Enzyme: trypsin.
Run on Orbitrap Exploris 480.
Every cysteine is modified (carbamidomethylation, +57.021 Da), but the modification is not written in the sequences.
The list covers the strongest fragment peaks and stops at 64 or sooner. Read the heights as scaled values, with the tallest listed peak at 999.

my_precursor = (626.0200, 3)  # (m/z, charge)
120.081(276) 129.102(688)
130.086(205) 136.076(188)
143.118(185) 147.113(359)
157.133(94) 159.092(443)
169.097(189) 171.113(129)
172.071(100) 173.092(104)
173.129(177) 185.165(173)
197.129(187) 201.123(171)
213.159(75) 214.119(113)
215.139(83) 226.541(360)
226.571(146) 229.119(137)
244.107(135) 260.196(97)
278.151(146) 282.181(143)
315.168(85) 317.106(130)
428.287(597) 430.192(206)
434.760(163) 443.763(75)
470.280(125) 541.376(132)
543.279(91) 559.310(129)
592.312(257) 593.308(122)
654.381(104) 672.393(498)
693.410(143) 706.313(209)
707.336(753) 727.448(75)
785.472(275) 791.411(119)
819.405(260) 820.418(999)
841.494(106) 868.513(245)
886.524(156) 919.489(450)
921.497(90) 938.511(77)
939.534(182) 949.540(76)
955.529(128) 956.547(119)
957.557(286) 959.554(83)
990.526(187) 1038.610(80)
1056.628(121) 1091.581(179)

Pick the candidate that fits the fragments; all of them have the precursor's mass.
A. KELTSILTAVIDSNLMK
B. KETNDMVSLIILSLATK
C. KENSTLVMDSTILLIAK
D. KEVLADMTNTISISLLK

A: KELTSILTAVIDSNLMK. Matched b and y fragment ions: 15 for A, 1 for B, 1 for C and 2 for D.

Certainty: 99%
Assigned peaks: 129.102 is y1-18, 130.086 is y1-17, 143.118 is int(AV-28), 147.113 is y1, 171.113 is int(AV), 173.092 is int(TA), 173.129 is int(SI-28), 185.165 is int(VI-28), 197.129 is int(LT-18), 201.123 is int(SI), 213.159 is int(VI), 215.139 is int(LT), 229.119 is int(ID), 278.151 is y2, 317.106 is int(DSN), 430.192 is int(IDSN), 434.760 is b8-18^2+, 443.763 is b8^2+, 470.280 is b9-18^2+, 559.310 is b5, 592.312 is y5, 654.381 is b6-18, 672.393 is b6, 707.336 is y6, 785.472 is b7, 820.418 is y7, 868.513 is b8-18, 886.524 is b8, 919.489 is y8, 939.534 is b9-18, 957.557 is b9, 990.526 is y9, 1038.610 is b10-18, 1056.628 is b10, 1091.581 is y10